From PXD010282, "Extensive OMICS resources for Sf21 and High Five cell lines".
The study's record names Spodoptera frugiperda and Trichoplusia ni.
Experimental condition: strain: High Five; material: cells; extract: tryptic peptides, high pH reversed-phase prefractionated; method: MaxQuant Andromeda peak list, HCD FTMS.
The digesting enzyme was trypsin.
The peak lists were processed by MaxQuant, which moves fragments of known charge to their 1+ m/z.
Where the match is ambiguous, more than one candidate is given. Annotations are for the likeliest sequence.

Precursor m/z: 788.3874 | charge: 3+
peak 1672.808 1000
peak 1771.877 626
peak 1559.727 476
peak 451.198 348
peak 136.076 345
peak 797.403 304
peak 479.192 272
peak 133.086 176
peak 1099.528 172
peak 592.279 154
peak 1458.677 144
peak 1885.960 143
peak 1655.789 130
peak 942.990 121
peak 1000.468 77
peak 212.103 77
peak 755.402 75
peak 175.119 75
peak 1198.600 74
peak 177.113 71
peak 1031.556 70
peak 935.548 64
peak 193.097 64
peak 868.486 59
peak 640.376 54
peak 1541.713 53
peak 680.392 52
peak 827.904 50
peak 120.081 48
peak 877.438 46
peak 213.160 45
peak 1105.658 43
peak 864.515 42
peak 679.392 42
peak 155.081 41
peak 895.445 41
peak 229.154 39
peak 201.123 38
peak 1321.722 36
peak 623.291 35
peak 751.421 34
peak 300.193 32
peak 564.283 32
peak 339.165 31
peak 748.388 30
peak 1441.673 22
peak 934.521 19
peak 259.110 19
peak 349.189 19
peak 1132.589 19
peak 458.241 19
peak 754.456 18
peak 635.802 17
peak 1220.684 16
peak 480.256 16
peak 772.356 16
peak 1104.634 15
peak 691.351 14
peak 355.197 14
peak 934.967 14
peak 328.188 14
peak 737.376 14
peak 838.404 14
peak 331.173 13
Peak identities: 175.119 [y1], 797.403 [y6], 635.802 [y11++], 1458.677 [y13], 1559.727 [y14], 1672.808 [y15], 1771.877 [y16], 942.990 [y17++], 259.110 [b2], 479.192 [b4], 592.279 [b5], 691.351 [b6], 1541.713 [y14-H2O], 1655.789 [y15-NH3], 827.904 [y15-H2O++], 877.438 [y16-H2O++], 451.198 [a4], 564.283 [a5], 213.160 [LV internal], 120.081 [imm F], 136.076 [imm Y]
ID: [-17.0265]-QFGYLVLTTSGGIMDHEEARR, fairly confident, 90%
Elemental formula: C103H159N29O33S | Intensity explained: 69% | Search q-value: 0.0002 | Source protein: 40S ribosomal protein S15Aa (LOC118267106, A0A2H1VY86) | Species: Spodoptera frugiperda | Precursor neutral mass: 2362.140 Da | Order not shown by the fragments: Q1-F2, G3-Y4, T9-S10, G11-D15, H16-R20